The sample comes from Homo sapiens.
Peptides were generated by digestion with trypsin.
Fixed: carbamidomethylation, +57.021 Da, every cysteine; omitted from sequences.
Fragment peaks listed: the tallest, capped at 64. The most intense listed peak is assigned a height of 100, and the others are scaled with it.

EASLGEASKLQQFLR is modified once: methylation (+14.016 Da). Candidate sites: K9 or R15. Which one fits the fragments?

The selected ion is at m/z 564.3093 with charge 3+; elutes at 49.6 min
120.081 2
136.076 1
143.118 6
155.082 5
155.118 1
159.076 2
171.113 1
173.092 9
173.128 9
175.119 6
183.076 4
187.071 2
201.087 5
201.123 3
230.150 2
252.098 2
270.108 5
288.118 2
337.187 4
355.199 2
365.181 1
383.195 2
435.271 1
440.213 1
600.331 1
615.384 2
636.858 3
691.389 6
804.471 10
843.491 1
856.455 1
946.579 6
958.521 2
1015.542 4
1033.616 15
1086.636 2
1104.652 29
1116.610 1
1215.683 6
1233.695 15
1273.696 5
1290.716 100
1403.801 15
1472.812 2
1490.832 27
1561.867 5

y1 at 175.119, y5 at 691.389 and y6 at 804.471: consistent with K9, not with R15. EASLGEASK(me)LQQFLR, modified at K9.

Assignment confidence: 90%
Fragment assignments:
- y1, 175.119
- y3, 435.271
- y5, 691.389
- y6, 804.471
- y7, 946.579
- y8, 1033.616
- y9, 1104.652
- y10, 1233.695
- y11, 1290.716
- y12, 1403.801
- y13, 1490.832
- y14, 1561.867
- b2, 201.087
- b3, 288.118
- y9-H2O, 1086.636
- y10-H2O, 1215.683
- y11-NH3, 1273.696
- y11-H2O++, 636.858
- y13-H2O, 1472.812
- b2-H2O, 183.076
- b3-H2O, 270.108
- b4-H2O, 383.195
- b5-H2O, 440.213
- a2, 173.092
- internal LG-CO, 143.118
- internal AS, 159.076
- internal LG, 171.113
- internal SL-CO, 173.128
- internal GE, 187.071
- internal SL, 201.123
- internal SK(me), 230.150
- immonium F, 120.081